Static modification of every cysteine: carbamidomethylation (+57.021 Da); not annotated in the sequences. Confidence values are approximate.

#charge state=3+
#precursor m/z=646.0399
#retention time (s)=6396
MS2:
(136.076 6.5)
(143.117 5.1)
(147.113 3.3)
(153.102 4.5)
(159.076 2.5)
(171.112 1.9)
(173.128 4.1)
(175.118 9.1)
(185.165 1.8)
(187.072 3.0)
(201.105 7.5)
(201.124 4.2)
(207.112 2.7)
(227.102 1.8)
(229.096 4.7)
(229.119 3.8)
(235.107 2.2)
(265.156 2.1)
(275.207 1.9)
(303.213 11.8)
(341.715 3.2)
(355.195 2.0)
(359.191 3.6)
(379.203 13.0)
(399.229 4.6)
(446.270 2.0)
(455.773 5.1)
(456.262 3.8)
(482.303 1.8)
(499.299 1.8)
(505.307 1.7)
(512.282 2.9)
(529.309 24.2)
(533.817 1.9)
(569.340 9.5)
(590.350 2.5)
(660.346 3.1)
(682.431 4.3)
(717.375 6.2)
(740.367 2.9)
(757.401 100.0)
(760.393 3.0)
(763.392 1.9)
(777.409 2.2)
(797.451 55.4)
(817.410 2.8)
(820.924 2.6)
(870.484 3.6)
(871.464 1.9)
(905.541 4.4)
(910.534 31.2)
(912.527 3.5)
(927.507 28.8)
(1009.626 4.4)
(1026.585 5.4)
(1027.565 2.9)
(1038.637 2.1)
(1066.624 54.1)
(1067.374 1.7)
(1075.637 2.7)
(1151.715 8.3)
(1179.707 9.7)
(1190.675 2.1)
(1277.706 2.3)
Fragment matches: int. AV-CO = 143.117; int. AV = 171.112; y1 = 175.118; int. VE-CO = 201.124; int. PE = 227.102; int. VE = 229.119; y4^2 = 265.156; y2 = 303.213; b6^2 = 341.715; int. PEK = 355.195; y6^2 = 379.203; b7^2 = 399.229; b8^2 = 455.773; b9^2 = 505.307; y4-NH3 = 512.282; y4 = 529.309; b10^2 = 533.817; b5 = 569.340; y5 = 660.346; b6 = 682.431; y6-NH3 = 740.367; y6 = 757.401; b7 = 797.451; y7 = 870.484; b8 = 910.534; y8 = 927.507; y9 = 1026.585; b10 = 1066.624; a11 = 1151.715; b11 = 1179.707
Peptide: RAVELLDLVGIPMPEKR, probability 0.99
Theoretical neutral mass: 1935.0976 Da | Share of listed intensity explained: 80% | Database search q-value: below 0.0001 | Species: Bacillus atrophaeus | Neutral mass: 1935.098 Da

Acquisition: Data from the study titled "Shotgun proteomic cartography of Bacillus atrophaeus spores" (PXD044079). The sample under study is from Bacillus atrophaeus ATCC 9372. Sample conditions: strain: ATCC 9372; material: spores; extract: SDS-PAGE single band, trypsin digest. Proteolysis: trypsin. The data come from Q Exactive HF.